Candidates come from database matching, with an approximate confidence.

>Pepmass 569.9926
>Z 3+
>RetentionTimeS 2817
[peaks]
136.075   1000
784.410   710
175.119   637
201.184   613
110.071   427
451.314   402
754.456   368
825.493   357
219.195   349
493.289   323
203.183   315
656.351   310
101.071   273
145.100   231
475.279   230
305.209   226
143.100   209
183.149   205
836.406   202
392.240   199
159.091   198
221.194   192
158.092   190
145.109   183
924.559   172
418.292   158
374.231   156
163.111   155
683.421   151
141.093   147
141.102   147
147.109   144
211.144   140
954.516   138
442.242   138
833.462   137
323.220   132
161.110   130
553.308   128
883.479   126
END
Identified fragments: 175.119 = y1 +R, 683.421 = y6, 754.456 = y7 +A, 825.493 = y8 +A, 924.559 = y9 +V, 392.240 = b1 +(+304.21)-S, 493.289 = b2 +T, 656.351 = b3 +Y, 784.410 = b4 +Q, 883.479 = b5 +V, 954.516 = b6 +A, 158.092 = y1-NH3, 553.308 = y5-NH3, 475.279 = b2-H2O, 183.149 = internal-LP-CO, 211.144 = internal-LP, 101.071 = immonium Q, 136.075 = immonium Y, 305.209 = cleaved tag
Ranked matches:
#1 (+304.21)-STYQVAALPLNAR, probability 0.99
Modifications: an iTRAQ 8-plex tag on the N-terminus
Precursor error: -3.7 ppm
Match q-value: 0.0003

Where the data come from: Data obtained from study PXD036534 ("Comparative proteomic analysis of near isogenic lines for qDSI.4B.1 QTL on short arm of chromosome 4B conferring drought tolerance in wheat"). Source organism: Triticum aestivum. Recorded for this sample: strain: near-isogenic line pair qDSI.4B.1-8; material: flag leaf; time: 7 days after anthesis; fraction: 8. Enzyme used for proteolysis: trypsin. The mass spectrometer used for acquisition was Q Exactive HF.